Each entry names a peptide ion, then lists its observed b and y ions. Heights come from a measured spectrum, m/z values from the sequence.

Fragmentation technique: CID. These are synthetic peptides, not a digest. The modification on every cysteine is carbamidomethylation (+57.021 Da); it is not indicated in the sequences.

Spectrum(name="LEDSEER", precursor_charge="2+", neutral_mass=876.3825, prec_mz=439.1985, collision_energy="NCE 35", data=[(175.12,12.6,"y1"),(243.13,40.4,"b2"),(260.62,0.7,"y4^2+"),(304.16,16.5,"y2"),(318.14,1.7,"y5^2+"),(358.16,8.3,"b3"),(382.66,3.4,"y6^2+"),(433.20,39.1,"y3"),(445.19,0.7,"b4"),(520.24,19.2,"y4"),(574.24,1.9,"b5"),(635.26,100.0,"y5"),(703.28,4.4,"b6"),(764.31,11.4,"y6")])

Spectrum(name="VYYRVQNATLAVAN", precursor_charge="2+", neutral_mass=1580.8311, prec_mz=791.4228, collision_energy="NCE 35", data=[(303.17,1.3,"y3"),(374.20,1.2,"y4"),(462.24,0.3,"b7^2+"),(487.29,0.9,"y5"),(548.28,0.2,"b9^2+"),(582.30,3.0,"b4"),(588.34,1.5,"y6"),(604.82,7.7,"b10^2+"),(640.34,69.4,"b11^2+"),(659.37,1.0,"y7"),(660.36,3.0,"y12^2+"),(681.37,24.0,"b5"),(689.88,100.0,"b12^2+"),(725.40,29.1,"b13^2+"),(773.42,30.0,"y8"),(809.43,3.9,"b6"),(923.47,2.8,"b7"),(994.51,6.6,"b8"),(1000.54,0.3,"y10"),(1095.56,4.8,"b9"),(1208.64,11.8,"b10"),(1279.68,8.0,"b11"),(1319.71,0.4,"y12"),(1378.75,0.5,"b12")])

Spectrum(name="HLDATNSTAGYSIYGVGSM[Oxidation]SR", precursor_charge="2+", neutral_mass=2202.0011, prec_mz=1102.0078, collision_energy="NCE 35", data=[(366.18,11.0,"b3"),(409.19,3.5,"y3"),(437.21,11.0,"b4"),(496.22,5.9,"y4"),(538.26,9.7,"b5"),(553.24,66.0,"y5"),(566.26,0.4,"b11^2+"),(618.29,2.2,"y11^2+"),(652.30,29.6,"b6"),(652.31,29.6,"y6"),(682.32,1.2,"y13^2+"),(709.33,57.6,"y7"),(739.34,17.4,"b7"),(825.89,0.5,"b16^2+"),(840.38,23.1,"b8"),(854.40,2.4,"b17^2+"),(872.39,100.0,"y8"),(883.90,2.6,"y17^2+"),(911.42,49.9,"b9"),(919.42,1.0,"y18^2+"),(968.44,24.6,"b10"),(976.94,1.5,"y19^2+"),(985.48,31.0,"y9"),(1072.51,91.2,"y10"),(1131.51,79.2,"b11"),(1218.54,27.3,"b12"),(1235.57,28.5,"y11"),(1292.59,84.4,"y12"),(1331.62,46.3,"b13"),(1363.63,57.6,"y13"),(1464.68,36.3,"y14"),(1494.69,62.5,"b14"),(1551.71,56.7,"b15"),(1551.71,56.7,"y15"),(1650.78,81.1,"b16"),(1665.75,29.3,"y16"),(1707.80,6.9,"b17"),(1766.80,20.5,"y17"),(1794.83,2.9,"b18"),(1837.84,41.4,"y18"),(1941.86,4.8,"b19"),(1952.87,47.1,"y19")])

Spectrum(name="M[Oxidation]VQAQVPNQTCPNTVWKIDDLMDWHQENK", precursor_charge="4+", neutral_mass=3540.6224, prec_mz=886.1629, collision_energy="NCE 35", data=[(261.16,1.6,"y2"),(319.48,1.7,"y7^3+"),(328.16,3.0,"y5^2+"),(363.16,4.2,"y8^3+"),(375.17,23.0,"b3"),(390.20,3.2,"y3"),(421.20,3.4,"y6^2+"),(446.21,13.2,"b4"),(477.54,2.3,"y11^3+"),(515.23,2.4,"y12^3+"),(518.26,4.5,"y4"),(544.23,4.2,"y8^2+"),(557.93,4.5,"y13^3+"),(574.27,23.2,"b5"),(600.78,9.9,"y9^2+"),(655.32,10.6,"y5"),(658.29,13.2,"y10^2+"),(673.33,67.1,"b6"),(686.66,8.5,"y16^3+"),(715.80,6.0,"y11^2+"),(724.68,12.2,"y17^3+"),(757.03,34.0,"y18^3+"),(770.39,30.6,"b7"),(810.37,46.8,"y19^3+"),(836.39,24.0,"y13^2+"),(841.40,38.9,"y6"),(924.76,4.9,"y22^3+"),(929.43,9.7,"y14^2+"),(956.42,18.6,"y7"),(978.97,14.1,"y15^2+"),(990.13,85.7,"y24^3+"),(999.98,3.8,"b17^2+"),(1008.80,11.2,"b25^3+"),(1012.49,6.9,"b9"),(1029.49,14.0,"y16^2+"),(1051.48,10.8,"b26^3+"),(1056.52,100.0,"b18^2+"),(1086.51,10.7,"y17^2+"),(1087.46,18.2,"y8"),(1094.50,26.0,"b27^3+"),(1113.54,9.7,"b10"),(1114.04,9.7,"b19^2+"),(1132.51,24.7,"b28^3+"),(1171.55,8.9,"b20^2+"),(1200.55,4.7,"y9"),(1273.57,4.0,"b11"),(1315.57,7.3,"y10"),(1329.61,3.3,"y21^2+"),(1351.12,3.4,"b23^2+"),(1386.63,7.6,"y22^2+"),(1430.60,6.6,"y11"),(1444.16,1.1,"b24^2+"),(1484.66,4.4,"b13"),(1484.69,4.4,"y24^2+"),(1512.69,1.0,"b25^2+"),(1543.68,1.2,"y12"),(1548.72,0.7,"y25^2+"),(1576.72,0.5,"b26^2+"),(1584.24,0.5,"y26^2+"),(1684.78,0.5,"b15")])

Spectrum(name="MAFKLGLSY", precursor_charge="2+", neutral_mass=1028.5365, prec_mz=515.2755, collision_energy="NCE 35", data=[(182.08,10.7,"y1"),(203.08,27.8,"b2"),(269.11,22.4,"y2"),(296.17,0.1,"b5^2+"),(350.15,11.6,"b3"),(381.22,0.3,"b7^2+"),(382.20,2.2,"y3"),(414.24,5.9,"y7^2+"),(424.74,7.7,"b8^2+"),(439.22,3.3,"y4"),(449.76,1.3,"y8^2+"),(478.25,5.5,"b4"),(552.30,10.4,"y5"),(591.33,6.7,"b5"),(648.35,4.1,"b6"),(680.40,19.8,"y6"),(761.44,27.7,"b7"),(827.47,100.0,"y7"),(848.47,20.5,"b8"),(898.50,31.8,"y8")])

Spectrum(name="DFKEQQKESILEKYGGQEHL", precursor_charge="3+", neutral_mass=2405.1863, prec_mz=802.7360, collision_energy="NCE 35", data=[(263.10,8.0,"b2"),(269.16,27.2,"y2"),(292.15,4.7,"y5^2+"),(391.20,5.4,"b3"),(398.20,16.1,"y3"),(402.19,3.3,"y7^2+"),(466.24,11.3,"y8^2+"),(517.25,14.0,"b8^2+"),(520.24,19.4,"b4"),(526.26,24.9,"y4"),(530.76,17.3,"y9^2+"),(560.77,14.4,"b9^2+"),(583.28,37.8,"y5"),(587.30,24.2,"y10^2+"),(617.31,26.8,"b10^2+"),(640.30,64.8,"y6"),(643.84,31.4,"y11^2+"),(648.30,22.8,"b5"),(687.36,80.1,"y12^2+"),(738.37,99.2,"b12^2+"),(776.36,35.9,"b6"),(815.93,14.3,"y14^2+"),(879.95,8.2,"y15^2+"),(883.95,64.0,"b14^2+"),(904.45,33.2,"b7"),(912.46,36.5,"b15^2+"),(931.46,63.2,"y8"),(940.97,18.7,"b16^2+"),(943.98,28.9,"y16^2+"),(1005.00,28.1,"b17^2+"),(1008.51,84.1,"y17^2+"),(1033.49,20.9,"b8"),(1060.51,72.7,"y9"),(1069.52,100.0,"b18^2+"),(1072.55,35.7,"y18^2+"),(1120.53,9.9,"b9"),(1138.05,19.1,"b19^2+"),(1173.59,17.9,"y10"),(1233.61,16.4,"b10"),(1286.67,0.7,"y11"),(1346.70,11.6,"b11"),(1373.71,5.1,"y12"),(1475.74,5.4,"b12"),(1502.75,0.9,"y13"),(1630.84,1.2,"y14"),(1766.90,1.4,"b14")])

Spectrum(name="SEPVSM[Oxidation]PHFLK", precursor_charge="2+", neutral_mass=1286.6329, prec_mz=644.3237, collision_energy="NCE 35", data=[(217.08,2.4,"b2"),(260.20,1.2,"y2"),(314.13,1.2,"b3"),(321.19,0.2,"y5^2+"),(407.27,3.0,"y3"),(413.20,1.7,"b4"),(438.23,0.3,"y7^2+"),(441.19,0.5,"b8^2+"),(487.76,0.3,"y8^2+"),(500.24,1.2,"b5"),(536.29,100.0,"y9^2+"),(544.32,1.4,"y4"),(600.81,2.1,"y10^2+"),(641.38,0.1,"y5"),(744.32,0.2,"b7"),(788.41,2.2,"y6"),(875.44,10.1,"y7"),(881.38,2.5,"b8"),(974.51,1.9,"y8"),(1028.45,2.9,"b9"),(1071.57,11.4,"y9"),(1141.53,3.1,"b10")])